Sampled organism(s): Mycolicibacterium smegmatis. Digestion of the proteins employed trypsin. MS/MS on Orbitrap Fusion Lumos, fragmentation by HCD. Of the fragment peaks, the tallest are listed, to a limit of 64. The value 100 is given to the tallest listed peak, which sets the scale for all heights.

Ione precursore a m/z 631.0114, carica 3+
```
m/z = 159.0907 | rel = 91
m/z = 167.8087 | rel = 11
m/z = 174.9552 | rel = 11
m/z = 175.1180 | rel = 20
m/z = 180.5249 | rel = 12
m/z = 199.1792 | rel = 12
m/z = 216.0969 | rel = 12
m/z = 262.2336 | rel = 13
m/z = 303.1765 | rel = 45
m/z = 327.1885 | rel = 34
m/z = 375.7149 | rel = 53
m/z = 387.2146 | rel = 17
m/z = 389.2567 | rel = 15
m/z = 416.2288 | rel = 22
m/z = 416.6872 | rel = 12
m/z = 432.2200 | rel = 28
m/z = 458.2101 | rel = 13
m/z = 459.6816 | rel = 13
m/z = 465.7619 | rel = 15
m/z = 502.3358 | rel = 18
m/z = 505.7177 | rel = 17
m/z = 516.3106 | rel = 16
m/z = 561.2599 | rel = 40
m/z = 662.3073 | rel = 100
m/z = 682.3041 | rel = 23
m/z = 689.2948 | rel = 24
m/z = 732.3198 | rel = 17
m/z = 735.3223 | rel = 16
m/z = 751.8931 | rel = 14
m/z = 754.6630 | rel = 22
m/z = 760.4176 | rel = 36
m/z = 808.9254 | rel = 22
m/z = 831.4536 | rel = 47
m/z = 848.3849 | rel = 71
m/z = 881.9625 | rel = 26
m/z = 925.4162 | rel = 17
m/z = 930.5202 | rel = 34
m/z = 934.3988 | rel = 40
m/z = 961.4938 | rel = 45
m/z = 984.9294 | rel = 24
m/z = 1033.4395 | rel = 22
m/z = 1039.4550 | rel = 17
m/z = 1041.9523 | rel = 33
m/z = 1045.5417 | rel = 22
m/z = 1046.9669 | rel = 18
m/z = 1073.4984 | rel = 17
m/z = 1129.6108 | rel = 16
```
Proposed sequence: KFLLENTDVANEIEKK, confident
Mods: none | Calculated monoisotopic mass: 1890.0098 Da | Error: +1.3 ppm | Intensity explained: 23% | Cleavages seen: 7 of 15 | Organism: Mycolicibacterium smegmatis
Fragment annotation:
  389.2567 b3
  416.2288 y7²⁺
  465.7619 y8²⁺
  502.3358 b4
  751.8931 y13²⁺
  760.4176 y6
  831.4536 y7
  881.9625 y15²⁺
  930.5202 y8
  961.4938 b8
  1045.5417 y9
Another precursor seems to contribute: NTDELRENWNESHRWDPQWTEEQR (5+), giving y1 175.1180, b2 216.0969, y2 303.1765, y3 432.2200, y4 561.2599, y5 662.3073, y6 848.3849, y8 1073.4984